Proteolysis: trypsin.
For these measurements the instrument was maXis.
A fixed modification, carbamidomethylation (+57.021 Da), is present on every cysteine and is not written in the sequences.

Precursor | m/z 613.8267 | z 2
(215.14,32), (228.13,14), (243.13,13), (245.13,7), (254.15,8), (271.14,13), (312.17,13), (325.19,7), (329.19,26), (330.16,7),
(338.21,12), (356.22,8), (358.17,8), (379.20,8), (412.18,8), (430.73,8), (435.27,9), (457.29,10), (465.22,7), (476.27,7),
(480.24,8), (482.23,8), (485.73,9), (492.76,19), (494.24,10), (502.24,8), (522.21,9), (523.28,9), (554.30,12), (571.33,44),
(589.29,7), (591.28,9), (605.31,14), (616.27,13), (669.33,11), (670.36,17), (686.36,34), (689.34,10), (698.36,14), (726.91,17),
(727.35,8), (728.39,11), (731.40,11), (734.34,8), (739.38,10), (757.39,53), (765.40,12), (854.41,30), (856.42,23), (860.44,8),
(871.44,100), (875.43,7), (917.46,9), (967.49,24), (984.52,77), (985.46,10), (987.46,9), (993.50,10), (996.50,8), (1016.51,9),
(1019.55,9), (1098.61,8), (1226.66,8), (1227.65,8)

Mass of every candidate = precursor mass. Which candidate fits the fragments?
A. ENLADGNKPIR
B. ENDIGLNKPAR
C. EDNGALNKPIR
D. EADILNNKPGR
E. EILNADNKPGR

E
The counts of b and y ions that match are 0 for A, 0 for B, 0 for C, 3 for D and 11 for E.

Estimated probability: 0.99
Labelled peaks: 215.14 = a2, 243.13 = b2, 312.17 = y3-NH3, 329.19 = y3, 338.21 = b3-H2O, 356.22 = b3, 379.20 = y7²⁺, 457.29 = y4, 492.76 = y9²⁺, 523.28 = b5-H2O, 554.30 = y5-NH3, 571.33 = y5, 605.31 = p-NH3²⁺, 669.33 = y6-NH3, 686.36 = y6, 739.38 = y7-H2O, 757.39 = y7, 854.41 = y8-NH3, 871.44 = y8, 967.49 = y9-NH3, 984.52 = y9